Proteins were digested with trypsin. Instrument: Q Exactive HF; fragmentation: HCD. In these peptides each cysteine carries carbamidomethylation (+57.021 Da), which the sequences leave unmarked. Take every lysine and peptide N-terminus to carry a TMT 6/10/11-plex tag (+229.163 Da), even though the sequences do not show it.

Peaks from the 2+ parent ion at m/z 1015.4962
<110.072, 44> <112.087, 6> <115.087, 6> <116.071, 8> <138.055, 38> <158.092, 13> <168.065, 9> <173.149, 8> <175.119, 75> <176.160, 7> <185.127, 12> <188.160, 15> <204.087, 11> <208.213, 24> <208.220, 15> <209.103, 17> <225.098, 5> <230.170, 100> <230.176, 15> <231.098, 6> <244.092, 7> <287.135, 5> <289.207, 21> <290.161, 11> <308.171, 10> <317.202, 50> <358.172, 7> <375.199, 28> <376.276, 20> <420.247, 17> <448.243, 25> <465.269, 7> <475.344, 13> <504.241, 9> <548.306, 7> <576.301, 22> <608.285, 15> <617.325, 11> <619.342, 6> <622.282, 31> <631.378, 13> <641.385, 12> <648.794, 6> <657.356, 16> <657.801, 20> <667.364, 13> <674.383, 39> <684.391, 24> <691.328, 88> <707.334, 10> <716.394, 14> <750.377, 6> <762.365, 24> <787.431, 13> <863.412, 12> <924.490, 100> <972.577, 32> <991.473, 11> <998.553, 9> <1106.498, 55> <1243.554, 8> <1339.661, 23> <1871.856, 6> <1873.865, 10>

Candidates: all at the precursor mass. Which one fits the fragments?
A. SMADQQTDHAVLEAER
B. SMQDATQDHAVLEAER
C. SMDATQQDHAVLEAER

B, namely SMQDATQDHAVLEAER. Matches (b and y ions) = 16 for A, 20 for B and 16 for C.

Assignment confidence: 99%
Annotation: 110.072 = imm. H, 112.087 = imm. R-NH3, 158.092 = y1-NH3, 175.119 = y1, 209.103 = int. HA, 230.170 = cleaved tag, 244.092 = int. QD, 287.135 = y2-NH3, 289.207 = a1, 308.171 = int. HAV, 317.202 = b1, 358.172 = y3-NH3, 375.199 = y3, 420.247 = a2, 448.243 = b2, 504.241 = y4, 548.306 = a3, 576.301 = b3, 617.325 = y5, 622.282 = b9²⁺, 648.794 = b10-H2O²⁺, 657.801 = b10²⁺, 691.328 = b4, 707.334 = b11²⁺, 716.394 = y6, 762.365 = b5, 787.431 = y7, 863.412 = b6, 924.490 = y8, 991.473 = b7, 1106.498 = b8, 1243.554 = b9, 1339.661 = y12